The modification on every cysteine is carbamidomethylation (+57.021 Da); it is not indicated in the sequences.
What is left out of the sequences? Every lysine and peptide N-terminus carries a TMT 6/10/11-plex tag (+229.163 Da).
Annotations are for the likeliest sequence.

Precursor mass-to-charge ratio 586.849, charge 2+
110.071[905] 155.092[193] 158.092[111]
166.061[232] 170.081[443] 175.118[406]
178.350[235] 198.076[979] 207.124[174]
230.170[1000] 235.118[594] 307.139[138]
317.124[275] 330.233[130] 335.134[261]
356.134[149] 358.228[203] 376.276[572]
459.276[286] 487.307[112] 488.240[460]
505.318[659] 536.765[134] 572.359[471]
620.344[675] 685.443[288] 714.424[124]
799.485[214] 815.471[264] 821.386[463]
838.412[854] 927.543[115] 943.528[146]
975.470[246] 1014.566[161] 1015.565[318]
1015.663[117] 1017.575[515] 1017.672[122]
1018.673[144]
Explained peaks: y1 175.118 | y6 714.424 | y7 815.471 | b1 358.228 | b2 459.276 | b3 572.359 | b4 685.443 | b5 799.485 | b6 927.543 | y1-NH3 158.092 | a1 330.233 | cleaved tag 230.170
Peptide: QTLLNQAR
P(correct): 0.99
PTMs: only the fixed ones; Matched intensity: 26%; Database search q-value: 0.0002; Species: Homo sapiens; Order not shown by the fragments: none

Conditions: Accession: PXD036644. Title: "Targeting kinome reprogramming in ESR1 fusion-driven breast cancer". Species in the dataset: Homo sapiens and Mus musculus. Sample details: material: patient-derived xenograft tumor; clinical group: ER-positive breast cancer; fraction: 04. The proteins underwent trypsin digestion. Fragment spectra were generated by HCD and measured on LTQ Orbitrap.